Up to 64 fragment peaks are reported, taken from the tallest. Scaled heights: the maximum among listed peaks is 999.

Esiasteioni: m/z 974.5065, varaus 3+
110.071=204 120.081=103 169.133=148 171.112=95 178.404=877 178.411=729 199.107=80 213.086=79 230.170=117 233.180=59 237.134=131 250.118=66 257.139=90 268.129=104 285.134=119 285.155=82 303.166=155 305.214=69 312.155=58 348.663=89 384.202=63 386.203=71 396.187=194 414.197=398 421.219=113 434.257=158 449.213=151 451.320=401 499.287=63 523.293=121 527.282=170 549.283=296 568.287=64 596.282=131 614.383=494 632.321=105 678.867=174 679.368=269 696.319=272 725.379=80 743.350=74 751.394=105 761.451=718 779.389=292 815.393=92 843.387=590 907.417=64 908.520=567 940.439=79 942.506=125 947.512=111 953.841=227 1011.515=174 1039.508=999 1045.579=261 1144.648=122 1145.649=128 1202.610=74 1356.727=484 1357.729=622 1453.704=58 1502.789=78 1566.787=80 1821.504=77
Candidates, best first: {"[+304.2071]-EDM[+15.9949]FPVPTSQIPDVHFFYK[+304.2071]": "99%"}
Modifications: a TMTpro tag on the N-terminus, oxidation on M3 and a TMTpro tag on K19
Formula: C125[13C]14H203N25[15N]4O37S
Calculated mass: 2920.4966 Da
Error: +0.3 ppm
Explained intensity: 70%
Cleavages seen: 13 of 18
Protein: Endosome/lysosome-associated apoptosis and autophagy regulator family member 2 (ELAPOR2, A8MWY0)
Location: 801-819
Organism: Homo sapiens
Measured neutral mass: 2920.498 Da
Ions assigned: 110.071 = imm(H), 120.081 = imm(F), 171.112 = int(PT-CO), 199.107 = int(PT), 213.086 = int(PD), 237.134 = int(VH), 257.139 = int(HF-CO), 285.134 = int(HF), 305.214 = whole tag, 312.155 = int(PDV), 384.202 = int(VHF), 414.197 = int(PTSQ), 434.257 = b1, 449.213 = int(PDVH), 451.320 = y1, 523.293 = y5(2+), 527.282 = int(PTSQI), 549.283 = b2, 596.282 = int(PDVHF), 614.383 = y2, 632.321 = b3-CH4SO, 678.867 = y8(2+), 679.368 = y8(2+) M+1, 696.319 = b3, 743.350 = int(PDVHFF), 761.451 = y3, 779.389 = b4-CH4SO, 815.393 = a4, 843.387 = b4, 908.520 = y4, 940.439 = b5, 1011.515 = a6, 1039.508 = b6, 1045.579 = y5, 1144.648 = y6, 1145.649 = y6 M+1, 1356.727 = y8, 1357.729 = y8 M+1

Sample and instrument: This one is from Homo sapiens. Enzyme: trypsin. Note that the data were acquired on Orbitrap Fusion Lumos with HCD fragmentation.